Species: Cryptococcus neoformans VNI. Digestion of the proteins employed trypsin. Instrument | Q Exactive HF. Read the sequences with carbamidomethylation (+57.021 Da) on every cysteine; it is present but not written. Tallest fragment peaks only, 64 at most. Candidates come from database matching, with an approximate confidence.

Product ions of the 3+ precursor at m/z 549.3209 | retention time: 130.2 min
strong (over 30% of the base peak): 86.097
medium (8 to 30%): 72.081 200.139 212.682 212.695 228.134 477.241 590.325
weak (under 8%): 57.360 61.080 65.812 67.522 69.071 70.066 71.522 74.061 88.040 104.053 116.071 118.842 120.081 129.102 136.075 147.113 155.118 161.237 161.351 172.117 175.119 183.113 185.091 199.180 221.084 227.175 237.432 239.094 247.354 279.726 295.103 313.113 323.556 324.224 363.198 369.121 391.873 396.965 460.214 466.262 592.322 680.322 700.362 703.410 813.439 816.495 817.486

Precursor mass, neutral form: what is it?
In daltons, 1644.941, from (m/z − 1.00728) × 3.

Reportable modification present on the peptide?
The answer is no.

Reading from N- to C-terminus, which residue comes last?
Arginine, symbol R.

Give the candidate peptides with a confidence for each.
NLTTSSLLLILNSTR
Match confidence: very strong, 99%

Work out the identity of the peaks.
175.119 y1 | 363.198 y3 | 477.241 y4 | 590.325 y5 | 703.410 y6 | 816.495 y7 | 228.134 b2 | 460.214 y4-NH3 | 813.439 b8-NH3 | 200.139 a2 | 199.180 LL-CO internal | 227.175 LL internal | 74.061 T immonium | 86.097 L/I immonium

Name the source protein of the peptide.
Actin-related protein 2/3 complex subunit 5 (CNAG_00318, J9VEK8), residues 77 to 91.

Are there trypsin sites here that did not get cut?
No site was missed.

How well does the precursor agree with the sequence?
A theoretical m/z of 549.3210 puts the error at -0.1 ppm.

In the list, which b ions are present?
b2.